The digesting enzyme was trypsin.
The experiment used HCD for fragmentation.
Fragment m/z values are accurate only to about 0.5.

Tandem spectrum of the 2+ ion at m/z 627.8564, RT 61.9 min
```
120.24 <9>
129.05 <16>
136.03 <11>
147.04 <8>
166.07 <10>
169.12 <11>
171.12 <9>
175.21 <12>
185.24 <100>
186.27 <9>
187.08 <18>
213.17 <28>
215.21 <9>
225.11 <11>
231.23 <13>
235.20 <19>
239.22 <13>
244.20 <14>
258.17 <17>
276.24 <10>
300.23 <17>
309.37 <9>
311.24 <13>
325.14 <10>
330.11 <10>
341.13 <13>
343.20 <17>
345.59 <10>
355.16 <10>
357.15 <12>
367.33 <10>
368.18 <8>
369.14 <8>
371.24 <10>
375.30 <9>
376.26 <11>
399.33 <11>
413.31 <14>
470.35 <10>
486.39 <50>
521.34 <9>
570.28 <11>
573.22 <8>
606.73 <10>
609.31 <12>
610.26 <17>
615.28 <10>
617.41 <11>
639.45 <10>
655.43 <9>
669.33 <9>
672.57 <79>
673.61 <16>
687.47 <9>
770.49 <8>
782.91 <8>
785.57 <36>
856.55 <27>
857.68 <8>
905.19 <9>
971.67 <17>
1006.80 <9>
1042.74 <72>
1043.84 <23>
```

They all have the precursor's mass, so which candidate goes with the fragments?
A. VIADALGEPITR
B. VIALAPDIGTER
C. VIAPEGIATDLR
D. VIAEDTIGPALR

Answer A: VIADALGEPITR. Matched b and y ions per candidate: 13 for A, 7 for B, 6 for C and 7 for D.

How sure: 99%
Annotated peaks:
- y1, 175.21
- a2, 185.24
- b2, 213.17
- y2, 276.24
- a4 or y3-H2O, 371.24
- b4, 399.33
- b5, 470.35
- y4, 486.39
- y6-NH3, 655.43
- y6, 672.57
- y6+i, 673.61
- y7, 785.57
- y8, 856.55
- y8+i, 857.68
- y9, 971.67
- y10, 1042.74
- y10+i, 1043.84